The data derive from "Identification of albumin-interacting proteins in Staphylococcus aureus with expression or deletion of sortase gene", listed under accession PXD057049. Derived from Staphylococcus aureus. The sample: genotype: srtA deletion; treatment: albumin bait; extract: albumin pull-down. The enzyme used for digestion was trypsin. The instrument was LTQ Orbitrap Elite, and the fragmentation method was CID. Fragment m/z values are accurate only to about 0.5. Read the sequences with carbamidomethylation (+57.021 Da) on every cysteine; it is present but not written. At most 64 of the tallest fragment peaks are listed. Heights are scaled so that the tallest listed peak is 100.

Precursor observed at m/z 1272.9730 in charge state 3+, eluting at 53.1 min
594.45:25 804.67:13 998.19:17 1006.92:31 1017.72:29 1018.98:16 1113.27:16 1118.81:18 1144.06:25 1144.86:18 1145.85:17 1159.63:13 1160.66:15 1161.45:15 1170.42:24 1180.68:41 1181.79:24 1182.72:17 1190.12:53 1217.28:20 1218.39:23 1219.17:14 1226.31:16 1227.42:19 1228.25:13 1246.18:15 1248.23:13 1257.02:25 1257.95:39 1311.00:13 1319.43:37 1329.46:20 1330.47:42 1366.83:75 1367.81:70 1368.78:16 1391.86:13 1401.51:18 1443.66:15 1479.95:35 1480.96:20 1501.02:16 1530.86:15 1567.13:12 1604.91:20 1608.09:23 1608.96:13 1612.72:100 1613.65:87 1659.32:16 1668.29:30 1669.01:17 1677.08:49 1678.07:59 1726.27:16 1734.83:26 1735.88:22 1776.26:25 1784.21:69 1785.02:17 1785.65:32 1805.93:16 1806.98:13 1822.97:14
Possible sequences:
- HLVDEPQNLIKQN[+0.9840]CDQFEKLGEYGFQNALIVR (prob. 50%)
- HLVDEPQNLIKQ[+0.9840]NCDQFEKLGEYGFQNALIVR (prob. 15%)
- HLVDEPQN[+0.9840]LIKQNCDQFEKLGEYGFQNALIVR (prob. 5%)
- HLVDEPQ[+0.9840]NLIKQNCDQFEKLGEYGFQNALIVR (prob. 5%)
Observed mass: 3815.897 Da
Matched peaks under the best match: 594.45 [b5], 804.67 [y14++], 1006.92 [y17++], 1017.72 [y9], 1159.63 [b10], 1160.66 [b19-H2O++], 1180.68 [y10], 1181.79 [y10 M+1], 1217.28 [b20-H2O++], 1226.31 [b20++], 1227.42 [y31+++], 1319.43 [b22++], 1366.83 [y12], 1367.81 [y12 M+1], 1391.86 [b23-H2O++], 1479.95 [y13], 1480.96 [y13 M+1], 1530.86 [b13], 1567.13 [b26++], 1608.09 [y14], 1608.96 [y14 M+1], 1612.72 [y27++], 1659.32 [b28++], 1677.08 [y28++], 1734.83 [y29++], 1784.21 [y30++], 1805.93 [b15], 1806.98 [b15 M+1]